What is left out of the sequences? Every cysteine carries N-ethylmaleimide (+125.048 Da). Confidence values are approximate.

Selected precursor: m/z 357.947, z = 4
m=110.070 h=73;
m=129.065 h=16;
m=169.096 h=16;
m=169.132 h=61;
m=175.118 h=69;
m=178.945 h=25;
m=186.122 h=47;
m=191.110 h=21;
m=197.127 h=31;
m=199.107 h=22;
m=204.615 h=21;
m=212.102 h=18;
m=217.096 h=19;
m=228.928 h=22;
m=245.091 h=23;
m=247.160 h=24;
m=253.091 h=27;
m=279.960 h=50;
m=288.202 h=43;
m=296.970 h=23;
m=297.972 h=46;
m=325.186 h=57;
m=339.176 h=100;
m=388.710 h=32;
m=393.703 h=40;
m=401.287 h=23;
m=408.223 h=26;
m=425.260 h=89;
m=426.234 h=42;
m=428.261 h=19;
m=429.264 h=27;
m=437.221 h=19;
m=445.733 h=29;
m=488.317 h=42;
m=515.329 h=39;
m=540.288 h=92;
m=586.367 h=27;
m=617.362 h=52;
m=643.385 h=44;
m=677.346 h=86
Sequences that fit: {"PVQTINVHDHLR": "confident"}
PTMs: none
Formula: C62H101N21O18
Matched intensity: 55%
Neutral mass: 1427.759 Da
Residues the ladder does not order: P1-V2
Peak identities: 175.118 = y1; 288.202 = y2; 425.260 = y3; 540.288 = y4; 677.346 = y5; 339.176 = y5 2+; 388.710 = y6 2+; 445.733 = y7 2+; 197.127 = b2; 325.186 = b3; 426.234 = b4; 437.221 = y7-NH3 2+; 408.223 = b4-H2O; 169.132 = a2; 253.091 = int. HD; 110.070 = imm(H)

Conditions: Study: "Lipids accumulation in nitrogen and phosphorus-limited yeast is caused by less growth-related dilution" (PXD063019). Species listed for the study: Yarrowia lipolytica and Rhodotorula toruloides. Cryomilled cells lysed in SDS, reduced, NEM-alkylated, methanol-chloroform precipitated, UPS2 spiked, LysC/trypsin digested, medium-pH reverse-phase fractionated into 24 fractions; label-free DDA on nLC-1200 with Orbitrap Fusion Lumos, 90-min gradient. Recorded for this sample: strain: IFO0880; material: cells; method: label-free data-dependent acquisition, Orbitrap Fusion Lumos. Digestion: trypsin. The fragmentation method was HCD.